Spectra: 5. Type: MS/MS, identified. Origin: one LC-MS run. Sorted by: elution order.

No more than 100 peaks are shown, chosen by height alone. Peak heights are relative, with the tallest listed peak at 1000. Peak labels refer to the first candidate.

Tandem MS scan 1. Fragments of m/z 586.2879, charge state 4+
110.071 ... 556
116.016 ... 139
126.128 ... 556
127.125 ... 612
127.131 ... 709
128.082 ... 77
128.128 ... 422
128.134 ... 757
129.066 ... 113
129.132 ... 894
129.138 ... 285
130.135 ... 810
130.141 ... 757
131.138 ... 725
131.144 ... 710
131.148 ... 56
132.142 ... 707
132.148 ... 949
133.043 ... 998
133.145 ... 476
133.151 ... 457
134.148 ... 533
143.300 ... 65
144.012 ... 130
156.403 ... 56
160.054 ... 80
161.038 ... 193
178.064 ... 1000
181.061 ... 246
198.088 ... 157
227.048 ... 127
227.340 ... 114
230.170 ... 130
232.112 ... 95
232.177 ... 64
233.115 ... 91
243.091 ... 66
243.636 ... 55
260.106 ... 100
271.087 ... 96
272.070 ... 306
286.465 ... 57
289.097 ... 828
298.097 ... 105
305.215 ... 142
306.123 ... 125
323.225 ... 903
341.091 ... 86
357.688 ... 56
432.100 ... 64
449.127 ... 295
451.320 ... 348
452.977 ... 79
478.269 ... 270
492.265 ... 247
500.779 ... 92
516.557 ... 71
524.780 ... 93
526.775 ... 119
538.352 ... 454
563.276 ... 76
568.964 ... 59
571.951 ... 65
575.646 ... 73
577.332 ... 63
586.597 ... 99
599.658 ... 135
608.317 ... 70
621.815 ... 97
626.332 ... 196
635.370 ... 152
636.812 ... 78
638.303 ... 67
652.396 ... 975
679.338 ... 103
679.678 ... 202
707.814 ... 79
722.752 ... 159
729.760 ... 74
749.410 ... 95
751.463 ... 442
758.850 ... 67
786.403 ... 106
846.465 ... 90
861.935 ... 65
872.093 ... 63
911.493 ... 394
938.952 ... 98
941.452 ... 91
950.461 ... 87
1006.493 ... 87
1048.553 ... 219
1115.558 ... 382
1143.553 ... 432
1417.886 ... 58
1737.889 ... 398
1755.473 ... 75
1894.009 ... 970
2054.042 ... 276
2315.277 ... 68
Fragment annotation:
451.320 → y1
538.352 → y2
652.396 → y3
751.463 → y4
911.493 → y5
1048.553 → y6
524.780 → y6²⁺
635.370 → y3-NH3
786.403 → y12-H2O²⁺
707.814 → b10-NH3²⁺
110.071 → Imm-H
133.043 → Imm-C(cam)
305.215 → intact tag
126.128 → reporter
127.125 → reporter
127.131 → reporter
128.128 → reporter
128.134 → reporter
129.132 → reporter
129.138 → reporter
130.135 → reporter
130.141 → reporter
131.138 → reporter
131.144 → reporter
131.148 → reporter
132.142 → reporter
132.148 → reporter
133.145 → reporter
133.151 → reporter
134.148 → reporter
Likeliest peptide: (+304.21)-C(+57.02)QC(+57.02)PSASAQHC(+57.02)VNSK(+304.21) (90%)

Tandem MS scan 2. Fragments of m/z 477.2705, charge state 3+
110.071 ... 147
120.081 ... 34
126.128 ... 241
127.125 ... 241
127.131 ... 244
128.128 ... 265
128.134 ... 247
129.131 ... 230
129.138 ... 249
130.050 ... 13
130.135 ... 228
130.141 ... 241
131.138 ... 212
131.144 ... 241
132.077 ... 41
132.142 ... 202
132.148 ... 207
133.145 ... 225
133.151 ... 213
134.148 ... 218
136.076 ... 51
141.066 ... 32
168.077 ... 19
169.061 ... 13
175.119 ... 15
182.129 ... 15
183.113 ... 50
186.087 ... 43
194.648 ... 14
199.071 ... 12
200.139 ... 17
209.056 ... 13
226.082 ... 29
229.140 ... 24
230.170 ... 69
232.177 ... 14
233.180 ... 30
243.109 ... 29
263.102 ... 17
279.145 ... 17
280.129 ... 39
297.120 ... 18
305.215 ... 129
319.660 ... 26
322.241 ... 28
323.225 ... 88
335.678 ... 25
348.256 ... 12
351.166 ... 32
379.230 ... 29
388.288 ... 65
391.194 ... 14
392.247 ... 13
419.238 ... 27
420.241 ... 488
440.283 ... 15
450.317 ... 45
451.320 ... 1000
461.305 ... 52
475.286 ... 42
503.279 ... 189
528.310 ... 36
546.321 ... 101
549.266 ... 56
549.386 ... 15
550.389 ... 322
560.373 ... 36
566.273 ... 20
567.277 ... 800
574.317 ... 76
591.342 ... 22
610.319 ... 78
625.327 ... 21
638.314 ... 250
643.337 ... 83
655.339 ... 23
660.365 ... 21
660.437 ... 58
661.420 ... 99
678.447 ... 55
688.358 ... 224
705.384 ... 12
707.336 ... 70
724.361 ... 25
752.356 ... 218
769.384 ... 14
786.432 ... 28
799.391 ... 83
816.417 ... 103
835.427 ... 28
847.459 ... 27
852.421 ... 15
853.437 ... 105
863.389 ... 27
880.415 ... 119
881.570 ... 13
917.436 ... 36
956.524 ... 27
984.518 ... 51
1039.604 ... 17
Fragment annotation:
451.320 → y1
550.389 → y2
678.447 → y3
420.241 → b1
567.277 → b2
638.314 → b3
752.356 → b4
880.415 → b5
660.437 → y3-H2O
661.420 → y3-NH3
503.279 → b2-CH4SO
549.266 → b2-H2O
574.317 → b3-CH4SO
688.358 → b4-CH4SO
816.417 → b5-CH4SO
863.389 → b5-NH3
392.247 → a1
610.319 → a3
724.361 → a4
852.421 → a5
186.087 → internal AN
243.109 → internal NQ
305.215 → intact tag
126.128 → reporter
127.125 → reporter
127.131 → reporter
128.128 → reporter
128.134 → reporter
129.131 → reporter
129.138 → reporter
130.135 → reporter
130.141 → reporter
131.138 → reporter
131.144 → reporter
132.142 → reporter
132.148 → reporter
133.145 → reporter
133.151 → reporter
134.148 → reporter
Likeliest peptide: (+304.21)-DM(+15.99)ANQVK(+304.21) (99%)

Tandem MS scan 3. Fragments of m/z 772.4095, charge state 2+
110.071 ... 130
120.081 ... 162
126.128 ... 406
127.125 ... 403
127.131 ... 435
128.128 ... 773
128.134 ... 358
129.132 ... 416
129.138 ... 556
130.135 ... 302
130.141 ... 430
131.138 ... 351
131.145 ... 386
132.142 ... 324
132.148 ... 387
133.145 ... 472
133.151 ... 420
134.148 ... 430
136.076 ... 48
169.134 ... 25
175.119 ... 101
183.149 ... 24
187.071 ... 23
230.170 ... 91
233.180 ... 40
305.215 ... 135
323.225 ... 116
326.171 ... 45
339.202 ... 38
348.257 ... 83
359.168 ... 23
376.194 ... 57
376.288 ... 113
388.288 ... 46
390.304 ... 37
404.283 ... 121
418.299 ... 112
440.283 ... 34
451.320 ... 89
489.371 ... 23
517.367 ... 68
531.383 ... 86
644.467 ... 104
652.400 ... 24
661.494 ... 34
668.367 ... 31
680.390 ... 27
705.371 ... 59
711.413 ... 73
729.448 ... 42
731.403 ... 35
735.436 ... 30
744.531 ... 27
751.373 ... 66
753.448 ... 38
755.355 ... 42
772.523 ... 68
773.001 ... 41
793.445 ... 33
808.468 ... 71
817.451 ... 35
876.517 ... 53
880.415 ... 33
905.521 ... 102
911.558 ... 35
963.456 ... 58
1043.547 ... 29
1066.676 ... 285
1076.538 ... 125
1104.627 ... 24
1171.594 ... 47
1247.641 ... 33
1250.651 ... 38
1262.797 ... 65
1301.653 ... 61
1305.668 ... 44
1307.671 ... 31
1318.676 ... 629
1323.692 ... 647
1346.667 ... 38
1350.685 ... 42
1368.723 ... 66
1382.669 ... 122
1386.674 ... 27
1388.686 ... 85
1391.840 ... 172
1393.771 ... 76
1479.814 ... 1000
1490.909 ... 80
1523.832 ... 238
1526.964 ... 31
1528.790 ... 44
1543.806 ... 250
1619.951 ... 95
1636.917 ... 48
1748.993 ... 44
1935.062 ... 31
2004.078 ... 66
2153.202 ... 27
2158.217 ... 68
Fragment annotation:
175.119 → y1
376.194 → y3
751.373 → y6
880.415 → y7
404.283 → b1
517.367 → b2
793.445 → b4
359.168 → y3-NH3
963.456 → y8-CH4SO
1076.538 → y9-CH4SO
729.448 → b4-CH4SO
876.517 → b5-CH4SO
1104.627 → b7-CH4SO
376.288 → a1
489.371 → a2
1543.806 → precursor
120.081 → Imm-F
305.215 → intact tag
126.128 → reporter
127.125 → reporter
127.131 → reporter
128.128 → reporter
128.134 → reporter
129.132 → reporter
129.138 → reporter
130.135 → reporter
130.141 → reporter
131.138 → reporter
131.145 → reporter
132.142 → reporter
132.148 → reporter
133.145 → reporter
133.151 → reporter
134.148 → reporter
Likeliest peptide: (+304.21)-VLM(+15.99)EFVENSR (90%)

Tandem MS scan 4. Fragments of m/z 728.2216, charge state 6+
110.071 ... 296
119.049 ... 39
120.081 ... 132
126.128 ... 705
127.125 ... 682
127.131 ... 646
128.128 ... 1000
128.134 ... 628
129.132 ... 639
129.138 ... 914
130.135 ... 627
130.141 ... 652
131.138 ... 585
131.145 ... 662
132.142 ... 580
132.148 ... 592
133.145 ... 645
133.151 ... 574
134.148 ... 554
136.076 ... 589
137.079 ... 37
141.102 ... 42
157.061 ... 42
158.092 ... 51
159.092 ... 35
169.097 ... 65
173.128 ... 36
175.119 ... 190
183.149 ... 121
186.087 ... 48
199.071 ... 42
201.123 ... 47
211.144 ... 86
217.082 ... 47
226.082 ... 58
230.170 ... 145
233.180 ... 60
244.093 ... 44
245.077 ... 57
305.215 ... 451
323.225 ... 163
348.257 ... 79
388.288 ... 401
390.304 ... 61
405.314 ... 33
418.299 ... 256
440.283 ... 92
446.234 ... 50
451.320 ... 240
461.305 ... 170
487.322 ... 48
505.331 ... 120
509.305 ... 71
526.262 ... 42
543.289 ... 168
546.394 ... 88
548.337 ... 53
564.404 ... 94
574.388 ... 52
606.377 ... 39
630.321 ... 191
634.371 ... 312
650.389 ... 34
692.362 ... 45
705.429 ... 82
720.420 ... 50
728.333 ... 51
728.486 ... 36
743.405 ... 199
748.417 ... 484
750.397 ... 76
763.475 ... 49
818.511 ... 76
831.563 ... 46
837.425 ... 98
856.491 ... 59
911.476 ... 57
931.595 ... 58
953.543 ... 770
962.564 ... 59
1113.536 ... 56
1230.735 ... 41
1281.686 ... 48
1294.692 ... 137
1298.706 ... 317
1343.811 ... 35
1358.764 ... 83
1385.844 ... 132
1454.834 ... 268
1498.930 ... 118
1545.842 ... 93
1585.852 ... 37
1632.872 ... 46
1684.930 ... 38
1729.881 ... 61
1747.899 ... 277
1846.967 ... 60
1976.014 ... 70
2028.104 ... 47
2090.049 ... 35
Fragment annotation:
175.119 → y1
446.234 → y4
543.289 → y5
630.321 → y6
743.405 → y7
856.491 → y8
953.543 → y9
1385.844 → y10
1498.930 → y11
418.299 → b1
505.331 → b2
634.371 → b3
748.417 → b4
911.476 → b5
1113.536 → b7
1545.842 → b8
1632.872 → b9
1747.899 → b10
1846.967 → b11
1976.014 → b12
2090.049 → b13
158.092 → y1-NH3
526.262 → y5-NH3
487.322 → b2-H2O
1729.881 → b10-H2O
390.304 → a1
606.377 → a3
720.420 → a4
141.102 → internal PA-CO
169.097 → internal PA
173.128 → internal SI-CO
183.149 → internal PL-CO
186.087 → internal NA
199.071 → internal SE-H2O
201.123 → internal SI
211.144 → internal PL
217.082 → internal SE
226.082 → internal EN-H2O
244.093 → internal EN
245.077 → internal DE
546.394 → internal LK(+304.21)
548.337 → internal DK(+304.21)
750.397 → internal DK(+304.21)SD
136.076 → Imm-Y
305.215 → intact tag
126.128 → reporter
127.125 → reporter
127.131 → reporter
128.128 → reporter
128.134 → reporter
129.132 → reporter
129.138 → reporter
130.135 → reporter
130.141 → reporter
131.138 → reporter
131.145 → reporter
132.142 → reporter
132.148 → reporter
133.145 → reporter
133.151 → reporter
134.148 → reporter
137.079 → Imm-Y 13C
Likeliest peptide: (+304.21)-ISENYSDK(+304.21)SDVENADESSSSILK(+304.21)PLISPAAER (99%)

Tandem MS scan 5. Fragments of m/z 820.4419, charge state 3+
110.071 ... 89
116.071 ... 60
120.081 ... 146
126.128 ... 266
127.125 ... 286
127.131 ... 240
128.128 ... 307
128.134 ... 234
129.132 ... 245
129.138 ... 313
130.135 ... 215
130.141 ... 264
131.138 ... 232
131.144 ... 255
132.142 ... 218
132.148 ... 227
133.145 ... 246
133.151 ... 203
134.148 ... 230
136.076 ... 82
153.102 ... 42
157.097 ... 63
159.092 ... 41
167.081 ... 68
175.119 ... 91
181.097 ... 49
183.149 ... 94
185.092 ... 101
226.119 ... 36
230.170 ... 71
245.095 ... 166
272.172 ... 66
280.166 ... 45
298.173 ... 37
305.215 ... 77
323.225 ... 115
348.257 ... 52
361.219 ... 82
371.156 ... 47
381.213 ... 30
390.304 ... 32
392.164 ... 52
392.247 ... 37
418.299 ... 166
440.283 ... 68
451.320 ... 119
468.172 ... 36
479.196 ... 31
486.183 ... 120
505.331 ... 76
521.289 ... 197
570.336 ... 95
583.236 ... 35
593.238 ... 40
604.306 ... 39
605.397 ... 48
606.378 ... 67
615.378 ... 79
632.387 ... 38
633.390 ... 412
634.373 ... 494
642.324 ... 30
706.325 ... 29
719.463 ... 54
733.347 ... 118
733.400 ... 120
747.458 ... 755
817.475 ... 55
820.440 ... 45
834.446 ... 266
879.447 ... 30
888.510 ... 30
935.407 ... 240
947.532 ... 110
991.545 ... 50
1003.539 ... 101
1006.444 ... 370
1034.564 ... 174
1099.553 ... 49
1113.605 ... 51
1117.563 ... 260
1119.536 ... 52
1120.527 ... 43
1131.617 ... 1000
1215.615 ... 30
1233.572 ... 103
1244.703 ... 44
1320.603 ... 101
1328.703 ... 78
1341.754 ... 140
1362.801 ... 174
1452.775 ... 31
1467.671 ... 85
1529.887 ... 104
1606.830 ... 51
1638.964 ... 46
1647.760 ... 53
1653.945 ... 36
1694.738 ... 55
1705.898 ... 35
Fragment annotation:
175.119 → y1
272.172 → y2
570.336 → y5
733.400 → y6
834.446 → y7
947.532 → y8
1034.564 → y9
1131.617 → y10
1244.703 → y11
1341.754 → y12
418.299 → b1
505.331 → b2
633.390 → b3
817.475 → b5
888.510 → b6
1003.539 → b7
1215.615 → b9
1328.703 → b10
1113.605 → y10-H2O
615.378 → b3-H2O
390.304 → a1
605.397 → a3
820.440 → precursor³⁺
371.156 → internal PSAD
486.183 → internal PSADD
583.236 → internal PSADDP
136.076 → Imm-Y
305.215 → intact tag
126.128 → reporter
127.125 → reporter
127.131 → reporter
128.128 → reporter
128.134 → reporter
129.132 → reporter
129.138 → reporter
130.135 → reporter
130.141 → reporter
131.138 → reporter
131.144 → reporter
132.142 → reporter
132.148 → reporter
133.145 → reporter
133.151 → reporter
134.148 → reporter
Likeliest peptide: (+304.21)-ISQPSADDPLPSLTYGQLPR (99%)

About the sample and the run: Sample source (organism): Rattus norvegicus. The peptides result from digestion with trypsin. The instrument used was Q Exactive HF.